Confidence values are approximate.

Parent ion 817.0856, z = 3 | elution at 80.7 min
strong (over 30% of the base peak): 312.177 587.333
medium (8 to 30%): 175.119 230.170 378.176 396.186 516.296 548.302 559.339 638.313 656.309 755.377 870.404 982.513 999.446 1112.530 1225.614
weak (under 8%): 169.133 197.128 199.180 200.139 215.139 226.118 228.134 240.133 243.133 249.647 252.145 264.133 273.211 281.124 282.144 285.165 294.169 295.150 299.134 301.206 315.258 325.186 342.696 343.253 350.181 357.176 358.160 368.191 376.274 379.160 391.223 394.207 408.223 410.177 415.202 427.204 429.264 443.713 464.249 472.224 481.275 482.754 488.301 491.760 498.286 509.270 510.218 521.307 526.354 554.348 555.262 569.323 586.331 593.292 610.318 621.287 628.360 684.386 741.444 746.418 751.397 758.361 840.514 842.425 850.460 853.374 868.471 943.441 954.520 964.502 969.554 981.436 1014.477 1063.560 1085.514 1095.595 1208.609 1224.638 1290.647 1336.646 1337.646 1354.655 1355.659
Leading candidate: (+229.16)-AQSAPPSNIELLEDVTQDHR
Estimated confidence: confident
Other possibilities: none found
Elemental formula: C101[13C]4H170N29[15N]O37
Calculated mass: 2448.2448 Da
Error: -4.0 ppm
Bonds covered: 18 of 19
From protein: Muscle-specific protein 300 kDa (Msp300, M9MRD1)
Protein positions: 12024-12043
Organism: Drosophila melanogaster
Annotated peaks:
- 175.119: y1
- 200.139: NI-CO internal
- 215.139: IE-CO internal
- 228.134: NI internal
- 230.170: intact tag
- 243.133: IE internal
- 264.133: PPS-H2O internal
- 273.211: a1
- 281.124: PSN-H2O internal
- 282.144: PPS internal
- 295.150: y2-NH3
- 299.134: PSN internal
- 301.206: b1
- 312.177: y2
- 357.176: NIE internal
- 358.160: LED internal
- 396.186: PPSN internal
- 410.177: y3-NH3
- 427.204: y3
- 429.264: b2
- 488.301: a3
- 498.286: b3-H2O
- 509.270: PPSNI internal
- 516.296: b3
- 555.262: y4
- 559.339: a4
- 569.323: b4-H2O
- 587.333: b4
- 638.313: PPSNIE internal
- 656.309: y5
- 684.386: b5
- 755.377: y6
- 850.460: b7-H2O
- 853.374: y7-NH3
- 868.471: b7
- 870.404: y7
- 954.520: a8
- 964.502: b8-H2O
- 981.436: y8-H2O
- 982.513: b8
- 999.446: y8
- 1095.595: b9
- 1112.530: y9
- 1224.638: b10
- 1225.614: y10
- 1336.646: y11-H2O
- 1337.646: y11-H2O+i
- 1354.655: y11
- 1355.659: y11+i

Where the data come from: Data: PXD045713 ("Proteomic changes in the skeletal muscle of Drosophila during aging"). Organism(s): Drosophila melanogaster. Experimental condition: run type: fraction series; strain: w1118; material: thorax (skeletal muscle), male; mixed conditions: age 1 week and 8 weeks; fraction: 4. Peptides were produced with trypsin as the protease. Fragmentation by HCD; spectra measured on Orbitrap Fusion.